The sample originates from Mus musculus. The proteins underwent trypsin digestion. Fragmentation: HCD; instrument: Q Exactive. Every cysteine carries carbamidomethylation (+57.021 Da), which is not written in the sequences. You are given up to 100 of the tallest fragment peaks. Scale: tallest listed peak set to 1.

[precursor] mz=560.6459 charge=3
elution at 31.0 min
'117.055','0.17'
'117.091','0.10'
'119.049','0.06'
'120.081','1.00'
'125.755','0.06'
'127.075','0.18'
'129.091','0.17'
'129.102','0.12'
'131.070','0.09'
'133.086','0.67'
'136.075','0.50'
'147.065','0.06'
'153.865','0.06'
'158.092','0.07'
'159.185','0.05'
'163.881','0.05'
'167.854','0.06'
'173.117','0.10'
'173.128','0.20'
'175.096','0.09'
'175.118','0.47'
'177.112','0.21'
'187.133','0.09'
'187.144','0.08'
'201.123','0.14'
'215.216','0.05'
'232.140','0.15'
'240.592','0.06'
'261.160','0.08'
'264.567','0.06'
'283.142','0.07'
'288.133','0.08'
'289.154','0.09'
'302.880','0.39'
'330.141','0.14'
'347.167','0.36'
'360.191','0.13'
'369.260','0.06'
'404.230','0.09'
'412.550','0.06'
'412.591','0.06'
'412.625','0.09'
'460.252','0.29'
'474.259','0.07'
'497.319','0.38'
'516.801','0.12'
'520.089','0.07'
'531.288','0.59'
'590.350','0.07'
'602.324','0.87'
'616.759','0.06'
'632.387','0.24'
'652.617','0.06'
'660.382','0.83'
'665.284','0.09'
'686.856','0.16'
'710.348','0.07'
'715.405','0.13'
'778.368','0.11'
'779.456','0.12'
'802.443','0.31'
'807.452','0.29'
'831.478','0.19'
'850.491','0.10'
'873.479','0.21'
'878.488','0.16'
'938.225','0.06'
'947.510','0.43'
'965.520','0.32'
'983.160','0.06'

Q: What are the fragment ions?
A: y1 +R 175.118, y3 +GD 347.167, y4 +I 460.252, y5 +A 531.288, y6 +A 602.324, y7 +I 715.405, y8 +S 802.443, y9 +A 873.479, b3 +RVI 369.260, b4 +Q 497.319, b5 +Y 660.382, b6 +F 807.452, b6^2 404.230, b7 +A 878.488, b8 +S 965.520, y1-17 158.092, y3-17 330.141, b2-17^2 120.081, b8-18 947.510, b8-18^2 474.259, a5 632.387, a6 779.456, a7 850.491, internal SI-28 173.128, internal SI 201.123, imm Y 136.075

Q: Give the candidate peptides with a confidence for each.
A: RVIQYFASIAAIGDR
Conf.: almost certain, 99%
Lower-ranked matches: n/a

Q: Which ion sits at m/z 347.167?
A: The ion at m/z 347.167 is y3, corresponding to the last 3 residues (GDR), charge 1+.

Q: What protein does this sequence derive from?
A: Myosin-6 (Myh6, Q02566), residues 190 to 204.

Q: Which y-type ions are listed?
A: y1, y3, y4, y5, y6, y7, y8 and y9.

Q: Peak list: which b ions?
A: b3, b4, b5, b6, b7 and b8.